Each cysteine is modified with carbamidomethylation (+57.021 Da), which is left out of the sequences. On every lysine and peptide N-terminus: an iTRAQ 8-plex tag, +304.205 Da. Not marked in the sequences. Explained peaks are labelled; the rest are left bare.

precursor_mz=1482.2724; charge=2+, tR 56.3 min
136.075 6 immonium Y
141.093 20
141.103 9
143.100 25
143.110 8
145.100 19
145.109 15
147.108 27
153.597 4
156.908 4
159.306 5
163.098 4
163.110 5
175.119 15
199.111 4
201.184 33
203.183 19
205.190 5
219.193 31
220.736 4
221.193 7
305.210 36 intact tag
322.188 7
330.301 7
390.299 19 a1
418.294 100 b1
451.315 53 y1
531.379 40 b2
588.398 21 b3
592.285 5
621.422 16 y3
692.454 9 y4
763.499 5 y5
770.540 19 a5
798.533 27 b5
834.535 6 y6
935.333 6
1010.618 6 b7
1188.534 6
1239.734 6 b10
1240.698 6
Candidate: ILGPLPDSAAGYCSEYMAAAGIK (confidence 99%)
Modified residues: only the fixed ones | Mass error: -3.1 ppm | Explained intensity: 56% | Bond coverage: 11 of 22 | Source protein: FAD/NAD(P)-binding domain-containing protein (PCOR1329_LOCUS173, A0ABN9PA78) | Residues: 166-188 | Observed mass: 2962.530 Da | Residues whose order the peaks leave open: P4-L5, P6-D7, S8-A10, G11-M17, G21-I22

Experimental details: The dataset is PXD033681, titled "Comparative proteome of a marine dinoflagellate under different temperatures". Material from Prorocentrum donghaiense was analysed. The sample: material: cells; medium: K medium in filtered seawater (30 psu); itraq mix: 19, 22, 25 and 28 °C, two biological replicates each. Enzyme: trypsin. Spectra were acquired by HCD fragmentation; the instrument was Q Exactive.